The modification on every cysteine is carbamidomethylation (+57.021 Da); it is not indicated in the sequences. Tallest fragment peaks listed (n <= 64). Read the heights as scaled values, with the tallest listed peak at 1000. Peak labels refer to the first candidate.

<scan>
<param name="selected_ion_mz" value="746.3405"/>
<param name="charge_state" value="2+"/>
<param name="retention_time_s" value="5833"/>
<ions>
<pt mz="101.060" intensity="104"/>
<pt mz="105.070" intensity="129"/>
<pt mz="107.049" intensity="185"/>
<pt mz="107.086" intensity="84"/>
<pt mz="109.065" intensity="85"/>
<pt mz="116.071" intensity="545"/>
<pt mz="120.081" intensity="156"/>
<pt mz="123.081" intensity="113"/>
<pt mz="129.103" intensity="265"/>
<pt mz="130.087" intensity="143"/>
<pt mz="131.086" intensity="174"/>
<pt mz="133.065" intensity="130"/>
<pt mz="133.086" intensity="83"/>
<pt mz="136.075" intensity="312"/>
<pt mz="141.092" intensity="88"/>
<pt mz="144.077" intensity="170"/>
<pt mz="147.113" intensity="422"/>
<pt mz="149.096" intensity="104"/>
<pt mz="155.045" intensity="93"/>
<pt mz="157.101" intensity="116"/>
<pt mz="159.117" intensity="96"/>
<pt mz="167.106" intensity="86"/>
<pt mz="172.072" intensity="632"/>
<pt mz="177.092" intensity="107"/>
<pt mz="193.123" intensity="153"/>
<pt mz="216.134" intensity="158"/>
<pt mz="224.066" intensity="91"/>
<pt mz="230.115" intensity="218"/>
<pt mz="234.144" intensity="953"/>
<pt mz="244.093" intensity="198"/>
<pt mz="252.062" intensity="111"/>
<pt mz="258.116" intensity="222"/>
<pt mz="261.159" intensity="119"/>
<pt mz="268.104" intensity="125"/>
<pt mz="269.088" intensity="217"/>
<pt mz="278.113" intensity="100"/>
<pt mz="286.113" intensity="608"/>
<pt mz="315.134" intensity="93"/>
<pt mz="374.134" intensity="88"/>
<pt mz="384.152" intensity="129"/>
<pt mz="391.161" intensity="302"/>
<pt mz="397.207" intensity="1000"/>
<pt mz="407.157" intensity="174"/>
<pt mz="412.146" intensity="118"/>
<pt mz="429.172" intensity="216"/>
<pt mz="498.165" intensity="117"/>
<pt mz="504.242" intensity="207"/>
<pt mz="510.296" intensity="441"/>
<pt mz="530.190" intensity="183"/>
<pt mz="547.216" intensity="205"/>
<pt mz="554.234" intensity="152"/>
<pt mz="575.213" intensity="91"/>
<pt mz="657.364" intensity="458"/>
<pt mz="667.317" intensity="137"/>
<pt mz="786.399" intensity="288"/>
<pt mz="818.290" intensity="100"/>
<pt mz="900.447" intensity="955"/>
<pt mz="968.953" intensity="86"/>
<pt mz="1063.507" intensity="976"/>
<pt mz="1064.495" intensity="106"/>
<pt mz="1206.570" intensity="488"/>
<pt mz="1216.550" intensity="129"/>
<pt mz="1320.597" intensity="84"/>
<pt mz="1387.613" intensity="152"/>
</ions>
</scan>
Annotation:
147.113 y_1
234.144 y_2
397.207 y_3
510.296 y_4
657.364 y_5
786.399 y_6
900.447 y_7
1063.507 y_8
1206.570 y_9
1320.597 y_10
172.072 b_2
286.113 b_3
429.172 b_4
129.103 y_1-H2O
130.087 y_1-NH3
216.134 y_2-H2O
155.045 b_2-NH3
268.104 b_3-H2O
269.088 b_3-NH3
412.146 b_4-NH3
575.213 b_5-NH3
818.290 b_7-NH3
144.077 a_2
258.116 a_3
244.093 int(NE)
261.159 int(FL)
278.113 int(YN)
391.161 int(NEF)
407.157 int(YNE)
504.242 int(NEFL)
120.081 immonium F
136.075 immonium Y
Top hit: NGNE(me)YNEFLYSK (90%)
Modified residues: methylation on E4
Calculated mass: 1490.6678 Da
Explained intensity: 71%
From protein: Cytochrome b-c1 complex subunit 8, mitochondrial (QCR8, P08525)
Location: 72-83
Species: Saccharomyces cerevisiae
Observed mass: 1490.666 Da

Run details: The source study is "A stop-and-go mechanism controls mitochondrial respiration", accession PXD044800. Origin (species): Saccharomyces cerevisiae. Sample conditions: material: mitochondria. Protease for the digest: trypsin. The instrument used was Orbitrap Exploris 480.